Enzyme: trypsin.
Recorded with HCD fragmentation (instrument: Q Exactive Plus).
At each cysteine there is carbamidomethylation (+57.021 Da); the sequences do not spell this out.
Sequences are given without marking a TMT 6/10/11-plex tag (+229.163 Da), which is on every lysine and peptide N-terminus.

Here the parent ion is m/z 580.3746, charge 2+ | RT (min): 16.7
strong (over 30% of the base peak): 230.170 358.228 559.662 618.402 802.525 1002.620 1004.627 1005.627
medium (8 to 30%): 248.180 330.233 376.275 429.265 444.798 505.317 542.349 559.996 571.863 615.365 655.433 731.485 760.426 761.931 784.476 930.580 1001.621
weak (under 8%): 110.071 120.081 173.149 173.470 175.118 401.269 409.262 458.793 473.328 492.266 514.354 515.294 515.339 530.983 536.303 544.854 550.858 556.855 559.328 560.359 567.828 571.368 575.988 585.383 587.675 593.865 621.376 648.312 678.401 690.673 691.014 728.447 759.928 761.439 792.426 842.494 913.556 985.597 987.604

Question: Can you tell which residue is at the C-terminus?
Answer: K, that is, lysine.

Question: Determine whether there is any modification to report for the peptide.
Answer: No, none.

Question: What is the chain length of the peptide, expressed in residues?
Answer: 7 residues long.

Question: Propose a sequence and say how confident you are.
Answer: {"AAGLLEK": "highly likely"}

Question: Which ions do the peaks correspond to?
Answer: 376.28 (y1); 505.32 (y2); 618.40 (y3); 731.49 (y4); 429.27 (b3); 542.35 (b4); 655.43 (b5); 784.48 (b6); 401.27 (a3); 514.35 (a4); 571.37 (prec-H2O^2); 571.86 (prec-NH3^2); 230.17 (cleaved tag)

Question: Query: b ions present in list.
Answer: b3, b4, b5 and b6.

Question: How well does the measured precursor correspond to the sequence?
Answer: The deviation from the calculated m/z of 580.3762 is -2.7 ppm.

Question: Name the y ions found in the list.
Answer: y1, y2, y3 and y4.